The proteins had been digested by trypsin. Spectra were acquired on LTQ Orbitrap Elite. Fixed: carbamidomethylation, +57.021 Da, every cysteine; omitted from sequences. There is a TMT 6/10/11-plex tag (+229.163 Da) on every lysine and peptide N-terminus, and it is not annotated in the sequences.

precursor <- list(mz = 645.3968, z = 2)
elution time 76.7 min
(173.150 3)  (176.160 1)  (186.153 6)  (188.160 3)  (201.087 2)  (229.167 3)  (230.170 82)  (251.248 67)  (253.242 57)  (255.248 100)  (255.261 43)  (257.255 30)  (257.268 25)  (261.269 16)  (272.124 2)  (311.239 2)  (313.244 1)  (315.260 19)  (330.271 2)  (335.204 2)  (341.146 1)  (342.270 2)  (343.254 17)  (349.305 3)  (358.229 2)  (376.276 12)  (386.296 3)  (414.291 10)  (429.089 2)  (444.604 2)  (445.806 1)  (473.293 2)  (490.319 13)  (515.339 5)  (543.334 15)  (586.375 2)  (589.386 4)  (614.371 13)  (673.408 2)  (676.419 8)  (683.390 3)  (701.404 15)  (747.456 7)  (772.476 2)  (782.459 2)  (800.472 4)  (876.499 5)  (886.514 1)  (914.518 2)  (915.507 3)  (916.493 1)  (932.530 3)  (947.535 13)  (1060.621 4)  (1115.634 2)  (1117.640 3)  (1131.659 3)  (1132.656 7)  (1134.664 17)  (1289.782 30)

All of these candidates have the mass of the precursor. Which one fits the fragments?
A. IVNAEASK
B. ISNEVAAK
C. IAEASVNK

Answer: C
The b and y ion matches total 4 for A, 4 for B and 14 for C.

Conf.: 0.99
Identified fragments:
tag ion: 230.17
int AEA: 272.12
a1: 315.26
b1: 343.25
y1: 376.28
a2: 386.30
b2: 414.29
y2-NH3: 473.29
y2: 490.32
a3: 515.34
b3: 543.33
a4: 586.38
y3: 589.39
b4: 614.37
a5: 673.41
y4: 676.42
b5-H2O: 683.39
b5: 701.40
y5: 747.46
a6: 772.48
b6-H2O: 782.46
b6: 800.47
y6: 876.50
a7: 886.51
b7: 914.52
y7: 947.54
prec: 1289.78